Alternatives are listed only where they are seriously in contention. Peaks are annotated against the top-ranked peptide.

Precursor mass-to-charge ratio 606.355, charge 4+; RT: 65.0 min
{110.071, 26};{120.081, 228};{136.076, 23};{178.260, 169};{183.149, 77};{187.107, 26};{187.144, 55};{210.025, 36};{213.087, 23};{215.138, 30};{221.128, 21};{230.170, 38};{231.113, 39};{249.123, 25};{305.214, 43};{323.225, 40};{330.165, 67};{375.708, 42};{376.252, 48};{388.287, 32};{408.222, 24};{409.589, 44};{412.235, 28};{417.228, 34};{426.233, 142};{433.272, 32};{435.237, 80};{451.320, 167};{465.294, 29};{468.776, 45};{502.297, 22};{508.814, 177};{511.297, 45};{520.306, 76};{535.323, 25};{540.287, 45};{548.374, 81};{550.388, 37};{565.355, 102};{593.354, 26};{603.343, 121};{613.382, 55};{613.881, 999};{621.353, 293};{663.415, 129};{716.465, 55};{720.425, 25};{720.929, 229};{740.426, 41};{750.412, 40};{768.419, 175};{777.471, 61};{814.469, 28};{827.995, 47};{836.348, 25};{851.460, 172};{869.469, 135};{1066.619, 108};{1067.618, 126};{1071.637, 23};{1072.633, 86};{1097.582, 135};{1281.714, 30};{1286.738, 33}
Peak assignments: 120.081 [F immonium]; 187.144 [TI-CO internal]; 215.138 [TI internal]; 221.128 [TF-CO internal]; 231.113 [TF-H2O internal]; 249.123 [TF internal]; 305.214 [tag ion]; 330.165 [TID internal]; 376.252 [b1]; 409.589 [y9+++]; 433.272 [b2]; 451.320 [y1]; 465.294 [y6++]; 502.297 [b3-H2O]; 508.814 [y7++]; 511.297 [PISGR internal]; 520.306 [b3]; 548.374 [y2]; 565.355 [y8++]; 603.343 [b4-H2O]; 613.881 [y9++]; 621.353 [b4]; 663.415 [y10++]; 716.465 [y4]; 720.929 [y11++]; 740.426 [a5]; 750.412 [b5-H2O]; 768.419 [b5]; 777.471 [y12++]; 827.995 [y13++]; 851.460 [b6-H2O]; 869.469 [b6]; 1097.582 [b8]
Rank 1: [TMTpro]-AGSTFTIDVPISGRPAPK[TMTpro] [99%]
Calculated mass: 2421.3877 Da | Share of listed intensity explained: 72% | Cleavages seen: 15 of 17 | From protein: Titin (Ttn, A2ASS6) | Observed mass: 2421.391 Da | Order taken from the database: G13-R14, P15-A16

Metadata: Species: Mus musculus. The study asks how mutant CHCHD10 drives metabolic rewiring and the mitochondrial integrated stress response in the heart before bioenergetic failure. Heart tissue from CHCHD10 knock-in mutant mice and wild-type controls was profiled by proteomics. Experimental condition: material: heart. The proteins were cleaved with trypsin. Spectra from Orbitrap Fusion Lumos, fragmentation method HCD.